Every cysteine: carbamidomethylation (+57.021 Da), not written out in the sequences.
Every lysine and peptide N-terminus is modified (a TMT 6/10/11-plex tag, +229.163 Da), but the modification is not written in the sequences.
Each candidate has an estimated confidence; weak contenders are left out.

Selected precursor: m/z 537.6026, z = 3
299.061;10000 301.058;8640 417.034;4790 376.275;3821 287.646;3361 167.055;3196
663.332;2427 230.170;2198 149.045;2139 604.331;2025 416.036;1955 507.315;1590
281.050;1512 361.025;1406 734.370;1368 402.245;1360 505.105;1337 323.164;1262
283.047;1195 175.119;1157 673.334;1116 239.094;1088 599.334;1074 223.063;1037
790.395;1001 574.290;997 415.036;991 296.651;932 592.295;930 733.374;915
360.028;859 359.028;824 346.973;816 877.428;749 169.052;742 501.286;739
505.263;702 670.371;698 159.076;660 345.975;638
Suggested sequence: M[Oxidation]QSAASGEN[Ammonia-loss]MK - 75%
Ions assigned: 376.275 is y1, 507.315 is y2, 604.331 is y3, 733.374 is y4, 790.395 is y5, 877.428 is y6, 505.263 is b2, 592.295 is b3, 663.332 is b4, 734.370 is b5, 574.290 is b3-H2O, 599.334 is b4-CH4SO, 670.371 is b5-CH4SO, 230.170 is tag ion

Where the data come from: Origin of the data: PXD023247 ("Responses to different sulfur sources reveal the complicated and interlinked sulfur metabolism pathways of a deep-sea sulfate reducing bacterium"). This one is from Oceanidesulfovibrio marinus. Sample conditions: run type: fraction series; strain: CS1; material: cells. The digestion used trypsin. The measurements used Q Exactive Plus as the mass spectrometer and HCD for fragmentation.